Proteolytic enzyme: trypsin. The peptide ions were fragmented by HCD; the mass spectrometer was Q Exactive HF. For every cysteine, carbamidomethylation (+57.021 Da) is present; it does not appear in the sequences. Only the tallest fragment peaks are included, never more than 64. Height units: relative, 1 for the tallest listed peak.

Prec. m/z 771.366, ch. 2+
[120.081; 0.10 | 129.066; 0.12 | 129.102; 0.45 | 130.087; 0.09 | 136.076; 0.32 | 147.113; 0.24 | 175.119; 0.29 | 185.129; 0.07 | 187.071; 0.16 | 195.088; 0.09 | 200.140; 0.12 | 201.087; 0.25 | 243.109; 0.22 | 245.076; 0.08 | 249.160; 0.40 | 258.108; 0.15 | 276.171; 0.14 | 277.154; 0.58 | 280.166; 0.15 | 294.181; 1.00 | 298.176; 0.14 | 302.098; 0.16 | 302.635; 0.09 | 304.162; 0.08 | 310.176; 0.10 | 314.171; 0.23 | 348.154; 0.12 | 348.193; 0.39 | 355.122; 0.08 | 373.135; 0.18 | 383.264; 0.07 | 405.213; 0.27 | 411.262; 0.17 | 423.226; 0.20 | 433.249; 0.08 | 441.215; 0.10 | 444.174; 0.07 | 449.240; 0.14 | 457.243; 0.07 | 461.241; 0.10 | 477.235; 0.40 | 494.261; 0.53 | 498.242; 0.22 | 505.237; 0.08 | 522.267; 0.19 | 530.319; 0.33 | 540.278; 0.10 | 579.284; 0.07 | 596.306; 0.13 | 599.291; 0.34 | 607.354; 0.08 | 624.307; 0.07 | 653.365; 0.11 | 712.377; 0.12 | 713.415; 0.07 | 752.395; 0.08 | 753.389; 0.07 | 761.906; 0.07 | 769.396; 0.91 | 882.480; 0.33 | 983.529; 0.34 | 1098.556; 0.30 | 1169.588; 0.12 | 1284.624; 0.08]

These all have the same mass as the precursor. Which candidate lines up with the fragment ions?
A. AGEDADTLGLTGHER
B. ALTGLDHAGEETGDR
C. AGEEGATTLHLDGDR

Answer A: AGEDADTLGLTGHER. The counts of b and y ions that match are 15 for A, 2 for B and 6 for C.

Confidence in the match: very high
What each peak is: b(2) (129.07), y(1) (175.12), b(3) (258.11), int. GED (302.10), y(2) (304.16), b(4)-H2O (355.12), b(4) (373.14), b(5) (444.17), y(4) (498.24), y(5) (599.29), y(6) (712.38), y(7) (769.40), y(8) (882.48), y(9) (983.53), y(10) (1098.56), y(11) (1169.59), y(12) (1284.62)